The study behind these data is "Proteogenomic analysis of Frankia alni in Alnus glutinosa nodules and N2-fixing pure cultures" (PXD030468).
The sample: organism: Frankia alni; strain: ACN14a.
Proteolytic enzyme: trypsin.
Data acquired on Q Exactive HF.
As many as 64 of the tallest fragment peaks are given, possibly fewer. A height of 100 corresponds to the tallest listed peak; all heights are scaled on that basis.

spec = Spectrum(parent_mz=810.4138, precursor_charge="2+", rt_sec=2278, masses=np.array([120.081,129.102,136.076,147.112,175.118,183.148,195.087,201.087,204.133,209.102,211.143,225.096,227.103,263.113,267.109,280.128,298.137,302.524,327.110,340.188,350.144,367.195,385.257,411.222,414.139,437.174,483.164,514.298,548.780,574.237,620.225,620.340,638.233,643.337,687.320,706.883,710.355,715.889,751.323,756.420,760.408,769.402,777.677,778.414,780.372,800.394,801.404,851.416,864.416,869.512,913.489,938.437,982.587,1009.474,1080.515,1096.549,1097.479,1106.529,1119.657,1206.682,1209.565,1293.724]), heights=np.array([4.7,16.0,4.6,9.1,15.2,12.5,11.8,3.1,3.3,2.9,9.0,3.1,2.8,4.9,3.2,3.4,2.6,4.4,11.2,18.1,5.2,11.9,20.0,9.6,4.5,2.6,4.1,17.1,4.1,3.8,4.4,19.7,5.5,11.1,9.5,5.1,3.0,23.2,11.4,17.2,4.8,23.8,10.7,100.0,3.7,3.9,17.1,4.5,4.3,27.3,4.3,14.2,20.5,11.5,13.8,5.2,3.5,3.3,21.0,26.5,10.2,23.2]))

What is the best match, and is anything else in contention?
[Acetyl]-M[Oxidation]HSSHLLLEEPIR
Certainty: confident, 99%

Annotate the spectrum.
778.41 precursor-CH4SO^2 | 869.51 y7 | 1206.68 y10 | 1293.72 y11 | 715.89 y12^2 | 1119.66 y9 | 982.59 y8 | 385.26 y3 | 340.19 int EPI | 756.42 y6 | 801.40 precursor-H2O^2 | 514.30 y4 | 175.12 y1 | 183.15 int PI-CO | 751.32 b6 | 327.11 b2 | 643.34 y5 | 687.32 b6-CH4SO | 211.14 int PI | 638.23 b5 | 350.14 b3-CH4SO | 706.88 y12-H2O^2 | 263.11 b2-CH4SO | 414.14 b3 | 620.23 b5-H2O | 913.49 b8-CH4SO | 864.42 b7 | 483.16 b4-H2O | 574.24 b5-CH4SO | 1106.53 b9 | 225.10 int HS | 227.10 int EP | 437.17 b4-CH4SO

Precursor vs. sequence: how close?
Referenced to the computed m/z of 810.4141, the error is -0.4 ppm.